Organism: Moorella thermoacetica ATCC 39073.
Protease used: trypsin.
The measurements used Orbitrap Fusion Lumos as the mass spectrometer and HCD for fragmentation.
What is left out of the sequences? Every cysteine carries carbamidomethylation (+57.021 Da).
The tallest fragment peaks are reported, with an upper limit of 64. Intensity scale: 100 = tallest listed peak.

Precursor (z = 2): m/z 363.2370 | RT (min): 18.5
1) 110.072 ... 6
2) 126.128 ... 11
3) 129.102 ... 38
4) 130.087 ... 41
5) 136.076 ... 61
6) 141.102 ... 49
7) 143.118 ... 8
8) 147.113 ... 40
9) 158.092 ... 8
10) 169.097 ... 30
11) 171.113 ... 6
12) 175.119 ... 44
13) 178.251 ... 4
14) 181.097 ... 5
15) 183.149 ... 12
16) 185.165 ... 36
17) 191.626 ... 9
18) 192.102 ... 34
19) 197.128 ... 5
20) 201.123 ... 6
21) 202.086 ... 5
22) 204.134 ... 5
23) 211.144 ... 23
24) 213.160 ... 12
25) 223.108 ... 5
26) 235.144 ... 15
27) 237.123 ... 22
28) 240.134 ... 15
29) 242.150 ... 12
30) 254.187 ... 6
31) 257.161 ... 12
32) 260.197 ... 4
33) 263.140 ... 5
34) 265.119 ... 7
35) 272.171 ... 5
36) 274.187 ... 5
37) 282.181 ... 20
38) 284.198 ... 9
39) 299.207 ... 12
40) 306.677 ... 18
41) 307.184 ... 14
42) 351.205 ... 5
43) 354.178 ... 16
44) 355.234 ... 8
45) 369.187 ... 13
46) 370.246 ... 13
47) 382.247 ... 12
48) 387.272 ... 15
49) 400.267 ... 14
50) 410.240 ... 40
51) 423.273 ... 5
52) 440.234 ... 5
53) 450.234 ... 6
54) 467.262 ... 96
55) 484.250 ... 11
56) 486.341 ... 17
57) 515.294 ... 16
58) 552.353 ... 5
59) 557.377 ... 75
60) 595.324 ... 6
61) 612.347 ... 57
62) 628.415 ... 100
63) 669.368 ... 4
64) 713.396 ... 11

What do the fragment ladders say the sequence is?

The precursor at m/z 363.2370, charge 2+, has a neutral mass of 724.459 Da.

In the y series, reading runs from the C-terminus and begins at water plus a proton (19.018):
y1 175.119: +156.101 = R
y2 274.187: +99.068 = V
y3 387.272: +113.085 = L/I
y4 486.341: +99.069 = V
y5 557.377: +71.036 = A
y6 628.415: +71.038 = A
Step from the last y ion to MH+: 97.05 = P

We read the b series from the N-terminus, starting from a proton (1.007):
b2 169.097: +168.090 = tentatively A + P, order unknown
b3 240.134: +71.037 = A

Record: peptide PAAVLVR, matched; mass 724.460 Da, calculated. The mass differences alone cannot distinguish L from I.

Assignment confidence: 0.99
Ions assigned: 141.10 [a_2+] | 158.09 [y_1-NH3+] | 169.10 [b_2+] | 175.12 [y_1+] | 240.13 [b_3+] | 242.15 [internal-AAV] | 257.16 [y_2-NH3+] | 274.19 [y_2+] | 284.20 [internal-AVL] | 355.23 [internal-AAVL] | 370.25 [y_3-NH3+] | 387.27 [y_3+] | 486.34 [y_4+] | 557.38 [y_5+] | 628.42 [y_6+]